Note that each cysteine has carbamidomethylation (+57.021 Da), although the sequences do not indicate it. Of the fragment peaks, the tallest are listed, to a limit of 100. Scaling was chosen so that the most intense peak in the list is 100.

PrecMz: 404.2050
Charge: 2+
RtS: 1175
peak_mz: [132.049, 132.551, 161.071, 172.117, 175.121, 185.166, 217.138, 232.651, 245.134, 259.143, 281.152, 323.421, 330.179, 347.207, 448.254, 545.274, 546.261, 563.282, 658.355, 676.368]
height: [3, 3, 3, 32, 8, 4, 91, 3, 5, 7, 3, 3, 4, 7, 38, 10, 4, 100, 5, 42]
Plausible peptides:
* MLDTATR, probability 99%
Modifications: none | Theoretical neutral mass: 806.3956 Da | Precursor mass error: -0.2 ppm | Bonds covered: 5 of 6 | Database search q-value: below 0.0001 | Species: Trichoplusia ni | Residues the ladder does not order: A5-T6
Peak identities: 175.121 y1+, 347.207 y3+, 448.254 y4+, 563.282 y5+, 676.368 y6+, 245.134 b2+, 259.143 y2-NH3+, 330.179 y3-NH3+, 545.274 y5-H2O+, 546.261 y5-NH3+, 658.355 y6-H2O+, 217.138 a2+

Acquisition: The material is from Trichoplusia ni. Recorded for this sample: strain: High Five cells; material: purified recombinant human UBR4/KCMF1/CALM1 complex with copurified insect proteins; extract: HisTrap affinity and size-exclusion purification. Proteolysis was carried out with trypsin. Instrument used: Orbitrap Exploris 480. Fragmentation used: HCD.